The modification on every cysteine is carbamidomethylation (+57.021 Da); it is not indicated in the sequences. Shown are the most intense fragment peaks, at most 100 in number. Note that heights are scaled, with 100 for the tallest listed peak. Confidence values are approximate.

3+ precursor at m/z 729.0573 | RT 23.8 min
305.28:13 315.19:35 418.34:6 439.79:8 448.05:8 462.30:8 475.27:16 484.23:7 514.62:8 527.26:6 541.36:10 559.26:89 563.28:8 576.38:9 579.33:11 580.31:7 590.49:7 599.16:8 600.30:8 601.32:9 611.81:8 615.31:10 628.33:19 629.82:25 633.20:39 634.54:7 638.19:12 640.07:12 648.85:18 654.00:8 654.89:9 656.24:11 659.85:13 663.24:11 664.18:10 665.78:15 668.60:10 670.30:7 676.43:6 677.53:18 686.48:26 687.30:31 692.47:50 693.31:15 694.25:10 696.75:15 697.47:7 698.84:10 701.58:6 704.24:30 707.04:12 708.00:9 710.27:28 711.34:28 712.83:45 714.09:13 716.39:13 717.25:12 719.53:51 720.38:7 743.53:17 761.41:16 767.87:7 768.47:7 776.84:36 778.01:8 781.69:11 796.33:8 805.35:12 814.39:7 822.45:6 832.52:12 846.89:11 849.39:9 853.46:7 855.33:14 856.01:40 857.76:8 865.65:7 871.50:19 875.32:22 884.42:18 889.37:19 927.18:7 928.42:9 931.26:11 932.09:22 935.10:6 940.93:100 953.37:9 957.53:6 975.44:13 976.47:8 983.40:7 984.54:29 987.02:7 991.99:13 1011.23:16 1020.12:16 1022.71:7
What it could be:
1. LREQEANGISVVGAGAGTGISAK | 99%
Molecular formula: C91H157N29O33
Calculated monoisotopic mass: 2184.1499 Da
Error: +0.1 ppm
Bond coverage: 14 of 22
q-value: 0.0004
Protein's organism: Acetobacterium wieringae
Residues the ladder does not order: L1-Q4, A6-V11
Interpreted peaks: {"y4": 418.34, "y5": 475.27, "b4": 527.26, "y6": 576.38, "b11^2": 599.16, "y7": 633.20, "b5-H2O": 638.19, "b12^2": 648.85, "b5": 656.24, "b13^2": 677.53, "y8": 704.24, "b6-NH3": 710.27, "b14^2": 712.83, "y9": 761.41, "b16^2": 776.84, "b17^2": 805.35, "y10-H2O": 814.39, "y10": 832.52, "b18^2": 856.01, "b19^2": 884.42, "y11": 889.37, "b20^2": 940.93, "b21^2": 984.54, "b22^2": 1020.12}

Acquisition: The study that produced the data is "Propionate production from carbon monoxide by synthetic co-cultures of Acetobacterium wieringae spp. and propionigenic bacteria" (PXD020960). Species in the dataset: Acetobacterium wieringae and Anaerotignum neopropionicum DSM 3847. Conditions of this sample: strain: Acetobacterium wieringae strain JM + Anaerotignum neopropionicum DSM 3847; material: cell pellet; treatment: carbon monoxide with 20 mM acetate; medium: basal medium with 1 mM formate, 0.1 g/L yeast extract, 20 mM acetate, CO/N2/CO2 (50:30:20) headspace; time: day 15; extract: SDS lysate, in-gel trypsin digest; fraction: gel slice 1. Digested with trypsin. Fragmentation: CID; instrument: LTQ Orbitrap. Fragment masses are of low resolution, good to about 0.5 m/z.